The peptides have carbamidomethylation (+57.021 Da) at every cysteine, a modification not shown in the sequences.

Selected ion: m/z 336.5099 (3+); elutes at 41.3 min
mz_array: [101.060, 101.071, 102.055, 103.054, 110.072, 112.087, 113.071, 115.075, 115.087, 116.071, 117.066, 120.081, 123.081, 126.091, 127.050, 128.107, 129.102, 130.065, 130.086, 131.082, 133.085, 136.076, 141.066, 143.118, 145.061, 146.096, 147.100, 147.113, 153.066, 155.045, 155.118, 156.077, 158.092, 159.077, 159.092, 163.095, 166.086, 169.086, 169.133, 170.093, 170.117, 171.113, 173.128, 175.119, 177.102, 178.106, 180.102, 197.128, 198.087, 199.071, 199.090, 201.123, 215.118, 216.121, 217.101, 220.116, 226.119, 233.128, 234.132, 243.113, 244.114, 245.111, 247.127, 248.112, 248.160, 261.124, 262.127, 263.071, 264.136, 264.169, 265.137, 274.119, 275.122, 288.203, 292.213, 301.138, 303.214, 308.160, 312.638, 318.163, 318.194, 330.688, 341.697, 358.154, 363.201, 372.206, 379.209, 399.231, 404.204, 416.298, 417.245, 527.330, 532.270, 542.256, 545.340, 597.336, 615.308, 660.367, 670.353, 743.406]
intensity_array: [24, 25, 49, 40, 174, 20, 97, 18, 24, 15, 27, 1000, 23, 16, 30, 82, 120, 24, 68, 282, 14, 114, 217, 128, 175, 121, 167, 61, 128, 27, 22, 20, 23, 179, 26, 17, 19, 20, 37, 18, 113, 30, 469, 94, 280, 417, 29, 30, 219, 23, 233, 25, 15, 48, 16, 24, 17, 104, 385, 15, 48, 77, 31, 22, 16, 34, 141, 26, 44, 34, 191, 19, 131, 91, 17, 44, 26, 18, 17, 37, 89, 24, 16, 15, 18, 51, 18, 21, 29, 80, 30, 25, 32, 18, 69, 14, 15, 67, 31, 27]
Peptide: SIM(+15.99)DELRK [80%] or something unlisted [20%]
Neutral mass: 1006.508 Da
Assigned peaks:
- immonium E, 102.055
- immonium R-NH3, 112.087
- y1-H2O+, 129.102
- y1-NH3+, 130.086
- y1+, 147.113
- a2+, 173.128
- b2+, 201.123
- y4-H2O++, 264.169
- y2+, 303.214
- y5++, 330.688
- y6-CH4SO++, 372.206
- y6++, 404.204
- y3+, 416.298
- y4-H2O+, 527.330
- y4+, 545.340
- y5+, 660.367
- y6-CH4SO+, 743.406

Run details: This sample is of Arabidopsis thaliana origin. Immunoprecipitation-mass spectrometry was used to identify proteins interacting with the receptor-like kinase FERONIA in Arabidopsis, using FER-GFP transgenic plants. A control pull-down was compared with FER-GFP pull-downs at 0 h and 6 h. Recorded for this sample: genotype: FER-GFP transgenic; treatment: FER-GFP pull-down. The digestion used trypsin. Spectra were acquired by HCD fragmentation; the instrument was Q Exactive Plus.